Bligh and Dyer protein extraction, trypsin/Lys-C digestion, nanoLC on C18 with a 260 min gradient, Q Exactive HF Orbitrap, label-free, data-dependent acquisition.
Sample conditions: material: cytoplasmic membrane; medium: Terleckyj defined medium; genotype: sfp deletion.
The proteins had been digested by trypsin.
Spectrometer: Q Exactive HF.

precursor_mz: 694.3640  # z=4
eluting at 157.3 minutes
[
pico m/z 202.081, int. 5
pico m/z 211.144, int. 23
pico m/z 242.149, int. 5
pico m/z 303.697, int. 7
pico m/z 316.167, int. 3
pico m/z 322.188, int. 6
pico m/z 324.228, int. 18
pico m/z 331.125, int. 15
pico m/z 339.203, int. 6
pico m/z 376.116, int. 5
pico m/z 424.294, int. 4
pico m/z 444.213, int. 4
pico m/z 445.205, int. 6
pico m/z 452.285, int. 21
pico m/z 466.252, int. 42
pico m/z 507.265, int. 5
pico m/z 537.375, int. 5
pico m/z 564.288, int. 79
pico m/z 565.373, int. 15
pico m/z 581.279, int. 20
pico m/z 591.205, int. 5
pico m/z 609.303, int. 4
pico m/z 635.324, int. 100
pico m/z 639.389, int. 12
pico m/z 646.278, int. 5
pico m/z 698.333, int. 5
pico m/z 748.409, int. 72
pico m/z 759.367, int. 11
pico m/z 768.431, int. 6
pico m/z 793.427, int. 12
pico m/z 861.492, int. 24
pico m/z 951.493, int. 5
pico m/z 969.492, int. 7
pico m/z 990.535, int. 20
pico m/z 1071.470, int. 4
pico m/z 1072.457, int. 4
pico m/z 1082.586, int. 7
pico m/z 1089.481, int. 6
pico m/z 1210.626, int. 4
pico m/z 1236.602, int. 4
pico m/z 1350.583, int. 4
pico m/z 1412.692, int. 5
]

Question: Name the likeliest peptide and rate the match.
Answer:
1) AGIPILPFAESNITNDMEIIAGNAFR	90%

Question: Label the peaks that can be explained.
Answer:
322.188  y2
507.265  y4
564.288  y5
635.324  y6
748.409  y7
861.492  y8
990.535  y9
1236.602  y11
242.149  b3
339.203  b4
452.285  b5
565.373  b6
424.294  a5
537.375  a6
202.081  int(SN)
211.144  int(IP)
316.167  int(PFA)
324.228  int(IPI)
331.125  int(ESN)
376.116  int(DME)
445.205  int(PFAE)
639.389  int(PILPFA)
646.278  int(PFAESN)